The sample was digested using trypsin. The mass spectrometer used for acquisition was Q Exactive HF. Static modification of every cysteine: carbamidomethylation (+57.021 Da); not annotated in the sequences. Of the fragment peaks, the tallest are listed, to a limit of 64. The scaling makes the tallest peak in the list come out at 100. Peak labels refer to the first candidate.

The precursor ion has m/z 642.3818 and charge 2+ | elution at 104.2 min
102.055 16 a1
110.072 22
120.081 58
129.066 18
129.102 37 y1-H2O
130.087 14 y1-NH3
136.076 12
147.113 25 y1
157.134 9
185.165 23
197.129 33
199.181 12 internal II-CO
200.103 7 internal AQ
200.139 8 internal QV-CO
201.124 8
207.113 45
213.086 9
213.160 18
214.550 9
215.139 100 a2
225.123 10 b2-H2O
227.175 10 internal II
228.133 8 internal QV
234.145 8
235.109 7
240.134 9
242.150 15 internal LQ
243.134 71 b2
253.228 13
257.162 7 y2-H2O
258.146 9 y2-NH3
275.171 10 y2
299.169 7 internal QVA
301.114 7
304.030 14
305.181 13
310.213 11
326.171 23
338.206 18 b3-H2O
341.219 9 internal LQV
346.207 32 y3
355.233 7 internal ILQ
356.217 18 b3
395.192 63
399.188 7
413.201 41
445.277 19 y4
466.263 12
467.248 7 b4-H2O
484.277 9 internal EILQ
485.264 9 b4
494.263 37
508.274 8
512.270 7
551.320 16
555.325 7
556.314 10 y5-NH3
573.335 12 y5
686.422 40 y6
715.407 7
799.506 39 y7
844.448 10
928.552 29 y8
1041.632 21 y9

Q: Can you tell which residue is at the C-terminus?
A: The residue is lysine (K).

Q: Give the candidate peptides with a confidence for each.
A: EIIEILQVAQK, 99%

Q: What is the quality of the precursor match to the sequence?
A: Theoretical m/z = 642.3821, thus error = -0.5 ppm.

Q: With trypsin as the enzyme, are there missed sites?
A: Missed sites: 0.

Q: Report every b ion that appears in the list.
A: b2, b3 and b4.